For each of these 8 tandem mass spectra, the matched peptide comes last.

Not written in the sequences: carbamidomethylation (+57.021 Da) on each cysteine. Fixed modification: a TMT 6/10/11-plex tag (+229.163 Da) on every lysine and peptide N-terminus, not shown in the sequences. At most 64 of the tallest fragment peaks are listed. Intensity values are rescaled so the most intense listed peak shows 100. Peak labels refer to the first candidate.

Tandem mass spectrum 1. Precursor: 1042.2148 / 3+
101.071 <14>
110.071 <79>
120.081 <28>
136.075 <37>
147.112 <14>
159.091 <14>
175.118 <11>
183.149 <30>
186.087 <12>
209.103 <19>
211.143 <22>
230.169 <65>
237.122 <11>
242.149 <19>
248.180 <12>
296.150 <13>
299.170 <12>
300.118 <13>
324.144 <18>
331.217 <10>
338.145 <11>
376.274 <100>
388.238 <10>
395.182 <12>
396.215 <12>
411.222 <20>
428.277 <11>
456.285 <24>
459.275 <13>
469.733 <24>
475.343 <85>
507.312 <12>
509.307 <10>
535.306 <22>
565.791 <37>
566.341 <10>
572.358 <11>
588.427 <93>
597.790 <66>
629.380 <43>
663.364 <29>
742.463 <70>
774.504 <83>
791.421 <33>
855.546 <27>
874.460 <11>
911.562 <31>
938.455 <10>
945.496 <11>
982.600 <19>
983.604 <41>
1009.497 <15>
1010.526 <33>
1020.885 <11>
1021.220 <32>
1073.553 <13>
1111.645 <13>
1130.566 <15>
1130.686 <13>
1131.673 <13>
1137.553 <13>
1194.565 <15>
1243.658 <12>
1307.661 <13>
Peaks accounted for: 101.071 is immonium Q; 110.071 is immonium H; 120.081 is immonium F; 136.075 is immonium Y; 159.091 is immonium W; 186.087 is internal-QG; 209.103 is internal-AH; 230.169 is whole tag; 296.150 is internal-HW-CO; 299.170 is internal-QGL; 324.144 is internal-HW; 331.217 is b1; 338.145 is internal-EAH; 376.274 is y1; 388.238 is b2; 395.182 is internal-AHW; 456.285 is y5²⁺; 475.343 is y2; 507.312 is a3; 535.306 is b3; 588.427 is y3; 663.364 is b4; 774.504 is y4; 791.421 is b5; 874.460 is b6-CH4SO; 911.562 is y5; 938.455 is b6; 945.496 is b7-CH4SO; 982.600 is y6; 1009.497 is b7; 1020.885 is p-CH4SO³⁺; 1021.220 is p-CH4SO³⁺ isotope; 1073.553 is b8-CH4SO; 1111.645 is y7; 1137.553 is b8; 1194.565 is b9; 1243.658 is b10-CH4SO; 1307.661 is b10
Candidate: TGFQQM(ox)AQGLLSETYLEAHWIVK
Est. probability: 0.99

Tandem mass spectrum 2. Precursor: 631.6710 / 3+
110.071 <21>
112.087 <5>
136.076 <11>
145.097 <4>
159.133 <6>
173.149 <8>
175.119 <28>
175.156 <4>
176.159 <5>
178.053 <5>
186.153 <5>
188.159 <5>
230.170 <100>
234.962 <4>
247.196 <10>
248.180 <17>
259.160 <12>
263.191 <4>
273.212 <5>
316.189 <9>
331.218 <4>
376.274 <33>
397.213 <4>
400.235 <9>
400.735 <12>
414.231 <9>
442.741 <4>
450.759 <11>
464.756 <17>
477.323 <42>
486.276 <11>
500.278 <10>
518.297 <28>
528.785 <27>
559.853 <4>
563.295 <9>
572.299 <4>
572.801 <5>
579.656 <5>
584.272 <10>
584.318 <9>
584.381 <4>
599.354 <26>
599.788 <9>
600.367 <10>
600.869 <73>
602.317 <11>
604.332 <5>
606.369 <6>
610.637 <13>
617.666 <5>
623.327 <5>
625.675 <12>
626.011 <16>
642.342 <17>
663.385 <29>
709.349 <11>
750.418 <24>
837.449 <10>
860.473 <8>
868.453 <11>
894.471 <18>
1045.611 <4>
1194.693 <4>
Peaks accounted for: 112.087 is immonium R-NH3; 230.170 is whole tag; 376.274 is y1; 414.231 is b6²⁺; 464.756 is b7²⁺; 477.323 is y2; 500.278 is b8²⁺; 528.785 is b9²⁺; 563.295 is b10-H2O²⁺; 572.299 is b10²⁺; 572.801 is b10²⁺ isotope; 606.369 is y3; 625.675 is p-H2O³⁺; 626.011 is p-H2O³⁺ isotope; 642.342 is b4-NH3; 663.385 is y4; 750.418 is y5; 837.449 is y6; 894.471 is y7
Candidate: DRGTPATAGSSGETK
Est. probability: 0.99

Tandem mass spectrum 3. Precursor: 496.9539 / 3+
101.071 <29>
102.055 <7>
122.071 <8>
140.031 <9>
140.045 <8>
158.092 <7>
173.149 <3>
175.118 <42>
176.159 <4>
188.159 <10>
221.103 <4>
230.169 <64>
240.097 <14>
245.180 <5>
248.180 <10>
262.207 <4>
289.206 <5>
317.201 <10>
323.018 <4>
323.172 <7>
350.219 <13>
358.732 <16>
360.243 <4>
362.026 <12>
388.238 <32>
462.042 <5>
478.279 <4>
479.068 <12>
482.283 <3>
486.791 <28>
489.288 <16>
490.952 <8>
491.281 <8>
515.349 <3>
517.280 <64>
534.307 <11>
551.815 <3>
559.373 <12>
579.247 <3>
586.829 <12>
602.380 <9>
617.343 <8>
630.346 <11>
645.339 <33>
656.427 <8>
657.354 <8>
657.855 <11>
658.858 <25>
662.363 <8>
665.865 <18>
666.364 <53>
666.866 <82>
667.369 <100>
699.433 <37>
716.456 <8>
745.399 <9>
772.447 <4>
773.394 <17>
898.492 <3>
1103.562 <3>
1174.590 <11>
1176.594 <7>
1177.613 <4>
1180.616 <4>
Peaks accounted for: 101.071 is immonium Q; 102.055 is immonium E; 158.092 is y1-NH3; 175.118 is y1; 230.169 is whole tag; 289.206 is a1; 317.201 is b1; 350.219 is y4-NH3²⁺; 358.732 is y4²⁺; 360.243 is a2; 388.238 is b2; 478.279 is y6-NH3²⁺; 486.791 is y6²⁺; 489.288 is a3; 490.952 is p-H2O³⁺; 491.281 is p-NH3³⁺; 515.349 is y2-NH3; 517.280 is b3; 586.829 is y8²⁺; 602.380 is y3-NH3; 617.343 is a4; 645.339 is b4; 699.433 is y4-NH3; 716.456 is y4; 745.399 is a5; 773.394 is b5
Candidate: SAEQQPSKR
Est. probability: 0.99

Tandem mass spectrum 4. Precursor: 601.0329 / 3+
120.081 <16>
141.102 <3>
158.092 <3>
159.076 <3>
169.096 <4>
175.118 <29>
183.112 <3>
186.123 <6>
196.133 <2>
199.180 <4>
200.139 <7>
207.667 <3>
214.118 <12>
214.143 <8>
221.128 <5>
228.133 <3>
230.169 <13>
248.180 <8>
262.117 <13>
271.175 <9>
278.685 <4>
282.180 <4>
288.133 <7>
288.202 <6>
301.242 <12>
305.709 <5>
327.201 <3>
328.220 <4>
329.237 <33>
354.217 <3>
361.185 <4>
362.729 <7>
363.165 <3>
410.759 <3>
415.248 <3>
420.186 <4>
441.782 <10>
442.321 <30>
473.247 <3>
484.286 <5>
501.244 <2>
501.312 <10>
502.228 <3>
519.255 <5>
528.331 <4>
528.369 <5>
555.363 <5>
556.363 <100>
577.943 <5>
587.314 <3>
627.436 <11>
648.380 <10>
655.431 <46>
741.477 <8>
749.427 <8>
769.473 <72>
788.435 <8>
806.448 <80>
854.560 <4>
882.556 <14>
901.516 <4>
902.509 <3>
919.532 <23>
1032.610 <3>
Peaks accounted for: 120.081 is immonium F; 158.092 is y1-NH3; 159.076 is internal-GT; 175.118 is y1; 186.123 is internal-NV-CO; 200.139 is internal-IN-CO; 214.118 is internal-NV; 228.133 is internal-IN; 230.169 is whole tag; 262.117 is internal-FN; 271.175 is y2-NH3; 288.202 is y2; 301.242 is a1; 327.201 is internal-INV; 329.237 is b1; 361.185 is internal-FNV; 363.165 is internal-TFN; 420.186 is internal-GTFN; 442.321 is b2; 484.286 is y4-NH3; 501.312 is y4; 528.369 is a3; 556.363 is b3; 627.436 is a4; 648.380 is y5; 655.431 is b4; 741.477 is a5; 749.427 is y6; 769.473 is b5; 788.435 is y7-H2O; 806.448 is y7; 854.560 is a6; 882.556 is b6; 901.516 is y8-H2O; 902.509 is y8-NH3; 919.532 is y8; 1032.610 is y9
Candidate: VINVNLIGTFNVIR
Est. probability: 0.99

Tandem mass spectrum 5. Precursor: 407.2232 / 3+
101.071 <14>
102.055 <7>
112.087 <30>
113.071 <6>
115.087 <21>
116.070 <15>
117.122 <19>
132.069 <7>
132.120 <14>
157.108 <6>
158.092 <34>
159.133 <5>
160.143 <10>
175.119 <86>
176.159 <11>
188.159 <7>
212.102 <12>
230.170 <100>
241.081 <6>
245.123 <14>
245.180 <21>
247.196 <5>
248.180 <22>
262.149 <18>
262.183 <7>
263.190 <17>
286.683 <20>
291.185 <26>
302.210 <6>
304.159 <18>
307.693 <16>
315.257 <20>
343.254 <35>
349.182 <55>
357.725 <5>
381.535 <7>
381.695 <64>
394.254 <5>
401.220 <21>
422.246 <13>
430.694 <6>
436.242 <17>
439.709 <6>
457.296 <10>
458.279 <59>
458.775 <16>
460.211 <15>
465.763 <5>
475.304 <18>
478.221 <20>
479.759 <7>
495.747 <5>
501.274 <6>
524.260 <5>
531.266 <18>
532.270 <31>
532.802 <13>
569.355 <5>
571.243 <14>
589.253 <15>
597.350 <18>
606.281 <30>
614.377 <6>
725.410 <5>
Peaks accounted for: 101.071 is immonium Q; 102.055 is immonium E; 112.087 is immonium R-NH3; 157.108 is y1-H2O; 158.092 is y1-NH3; 175.119 is y1; 230.170 is whole tag; 245.123 is y2-NH3; 262.149 is y2; 307.693 is b3²⁺; 315.257 is a1; 343.254 is b1; 349.182 is y3; 381.695 is y6²⁺; 401.220 is p-H2O³⁺; 430.694 is y7-NH3²⁺; 436.242 is b5²⁺; 458.279 is b2; 460.211 is y4-H2O; 478.221 is y4; 479.759 is b6²⁺; 589.253 is y5-NH3; 597.350 is b3-NH3; 606.281 is y5; 614.377 is b3; 725.410 is b4-NH3
Candidate: IDRQESSR
Est. probability: 0.99

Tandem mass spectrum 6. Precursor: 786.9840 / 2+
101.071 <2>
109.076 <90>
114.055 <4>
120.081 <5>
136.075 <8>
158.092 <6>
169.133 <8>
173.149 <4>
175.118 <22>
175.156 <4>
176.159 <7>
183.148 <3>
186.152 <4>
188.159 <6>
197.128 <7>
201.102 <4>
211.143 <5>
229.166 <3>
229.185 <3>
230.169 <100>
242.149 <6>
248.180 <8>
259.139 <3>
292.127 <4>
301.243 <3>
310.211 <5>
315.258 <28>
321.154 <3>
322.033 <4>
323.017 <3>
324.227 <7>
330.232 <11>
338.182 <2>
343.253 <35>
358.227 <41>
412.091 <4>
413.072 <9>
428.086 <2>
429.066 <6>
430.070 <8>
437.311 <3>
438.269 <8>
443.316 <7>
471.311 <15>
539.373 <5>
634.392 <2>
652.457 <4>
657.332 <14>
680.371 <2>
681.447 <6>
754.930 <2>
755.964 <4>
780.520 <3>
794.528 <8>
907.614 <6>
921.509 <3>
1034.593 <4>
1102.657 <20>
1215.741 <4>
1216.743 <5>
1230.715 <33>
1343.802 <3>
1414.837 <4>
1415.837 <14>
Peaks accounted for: 101.071 is immonium Q; 136.075 is immonium Y; 158.092 is y1-NH3; 175.118 is y1; 230.169 is whole tag; 310.211 is internal-PVL; 315.258 is a1; 321.154 is y2-NH3; 338.182 is y2; 343.253 is b1; 438.269 is internal-PVLQ; 539.373 is b3; 652.457 is b4; 680.371 is y5; 780.520 is b5; 921.509 is y7; 1034.593 is y8; 1230.715 is y10
Candidate: LPVLQLTIQYR
Est. probability: 0.99

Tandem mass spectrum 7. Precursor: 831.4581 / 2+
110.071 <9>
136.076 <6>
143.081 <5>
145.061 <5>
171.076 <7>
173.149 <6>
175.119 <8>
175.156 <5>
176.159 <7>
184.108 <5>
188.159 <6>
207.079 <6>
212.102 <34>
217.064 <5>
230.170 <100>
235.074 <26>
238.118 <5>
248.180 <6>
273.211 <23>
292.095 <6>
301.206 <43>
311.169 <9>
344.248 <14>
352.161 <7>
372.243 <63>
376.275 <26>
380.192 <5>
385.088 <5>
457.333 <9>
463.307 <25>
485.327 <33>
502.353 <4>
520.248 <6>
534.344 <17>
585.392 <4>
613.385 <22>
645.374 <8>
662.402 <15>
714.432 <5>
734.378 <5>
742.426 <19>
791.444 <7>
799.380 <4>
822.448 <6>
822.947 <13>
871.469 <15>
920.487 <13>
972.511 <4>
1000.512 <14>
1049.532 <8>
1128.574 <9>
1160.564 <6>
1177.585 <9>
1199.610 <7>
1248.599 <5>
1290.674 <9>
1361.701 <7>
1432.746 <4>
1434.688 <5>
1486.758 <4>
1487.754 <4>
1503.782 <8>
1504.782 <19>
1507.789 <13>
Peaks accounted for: 230.170 is whole tag; 273.211 is a1; 301.206 is b1; 344.248 is a2; 372.243 is b2; 376.275 is y1; 457.333 is a3; 463.307 is y2; 485.327 is b3; 534.344 is y3; 585.392 is a4; 613.385 is b4; 645.374 is y4-NH3; 662.402 is y4; 714.432 is a5; 742.426 is b5; 791.444 is y5; 822.448 is p-H2O²⁺; 822.947 is p-NH3²⁺; 871.469 is b6; 920.487 is y6; 1000.512 is b7; 1049.532 is y7; 1128.574 is b8; 1160.564 is y8-NH3; 1177.585 is y8; 1199.610 is b9; 1290.674 is y9; 1361.701 is y10
Candidate: AALQEEEQASK
Est. probability: 0.99

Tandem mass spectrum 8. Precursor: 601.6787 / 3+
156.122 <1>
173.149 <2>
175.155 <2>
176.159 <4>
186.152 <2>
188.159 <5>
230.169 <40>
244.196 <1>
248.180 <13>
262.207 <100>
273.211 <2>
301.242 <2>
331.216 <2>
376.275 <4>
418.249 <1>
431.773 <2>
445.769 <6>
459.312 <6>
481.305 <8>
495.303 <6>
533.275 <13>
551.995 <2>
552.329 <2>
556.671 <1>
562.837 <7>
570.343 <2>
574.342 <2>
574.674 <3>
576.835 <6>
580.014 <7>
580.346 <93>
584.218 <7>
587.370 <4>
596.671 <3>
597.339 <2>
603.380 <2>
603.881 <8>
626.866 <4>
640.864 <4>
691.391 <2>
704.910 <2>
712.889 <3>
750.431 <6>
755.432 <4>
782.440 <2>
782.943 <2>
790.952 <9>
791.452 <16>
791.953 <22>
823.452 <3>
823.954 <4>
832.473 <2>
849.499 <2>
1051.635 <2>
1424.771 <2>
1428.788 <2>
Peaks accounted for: 230.169 is whole tag; 331.216 is b1; 376.275 is y1; 418.249 is b2; 445.769 is b4²⁺; 459.312 is y2-CH4SO; 495.303 is b5²⁺; 533.275 is b3; 576.835 is b6²⁺; 580.346 is p-CH4SO³⁺; 587.370 is y3-CH4SO; 640.864 is b7²⁺; 750.431 is y4-CH4SO; 849.499 is y5-CH4SO
Candidate: TSDKVYQM(ox)K
Est. probability: 0.90

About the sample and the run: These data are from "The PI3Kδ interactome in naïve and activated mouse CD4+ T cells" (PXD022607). The sample was taken from Mus musculus. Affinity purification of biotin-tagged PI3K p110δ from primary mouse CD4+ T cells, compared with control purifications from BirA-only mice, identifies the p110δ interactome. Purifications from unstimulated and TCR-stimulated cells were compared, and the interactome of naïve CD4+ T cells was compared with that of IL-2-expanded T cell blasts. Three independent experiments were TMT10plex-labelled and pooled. Sample conditions: material: CD4+ T cell blasts; extract: streptavidin affinity purification; mixed: p110δ-AviTag vs control pull-down, unstimulated vs TCR-stimulated. Protease: trypsin. Spectra were acquired by HCD fragmentation; the instrument was Q Exactive Plus.